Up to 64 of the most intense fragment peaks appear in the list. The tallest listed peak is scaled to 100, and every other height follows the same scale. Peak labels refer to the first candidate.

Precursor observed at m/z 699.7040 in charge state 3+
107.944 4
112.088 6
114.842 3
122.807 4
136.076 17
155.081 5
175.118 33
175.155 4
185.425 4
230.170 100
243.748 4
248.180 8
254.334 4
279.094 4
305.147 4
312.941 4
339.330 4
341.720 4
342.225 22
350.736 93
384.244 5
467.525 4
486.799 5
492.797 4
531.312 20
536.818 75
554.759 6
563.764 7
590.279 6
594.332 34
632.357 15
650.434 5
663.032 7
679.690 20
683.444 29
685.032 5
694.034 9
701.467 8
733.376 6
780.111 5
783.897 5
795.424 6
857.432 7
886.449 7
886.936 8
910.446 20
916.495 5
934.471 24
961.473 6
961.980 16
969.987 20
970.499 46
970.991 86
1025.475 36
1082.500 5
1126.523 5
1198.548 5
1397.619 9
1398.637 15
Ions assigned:
175.118,y1
350.736,y4 2+
536.818,y8 2+
594.332,y9 2+
733.376,y11 2+
783.897,y12 2+
857.432,y13 2+
384.244,b2
531.312,b3
632.357,b4
795.424,b5
910.446,b6
1025.475,b7
1126.523,b8
683.444,y4-NH3
342.225,y4-NH3 2+
694.034,prec-NH3 3+
112.088,imm. R-NH3
136.076,imm. Y
230.170,tag ion
Peptide: [+229.1629]-PGFTYDDTAAEPAK[+229.1629]R, probability 99%
Molecular formula: C88[13C]8H147N21[15N]2O29; Calculated monoisotopic mass: 2096.0944 Da; Explained intensity: 58%; Neutral mass: 2096.090 Da; Residues whose order the peaks leave open: P1-G2, A9-E11, P12-K14

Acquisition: The sample derives from Qipengyuania flava. Experimental condition: strain: 21-3; genome: CP032228; material: cells; genotype: wild type; medium: 2216E marine broth in artificial seawater. Digestion protease: trypsin. Mass spectrometer Q Exactive Plus, fragmentation HCD.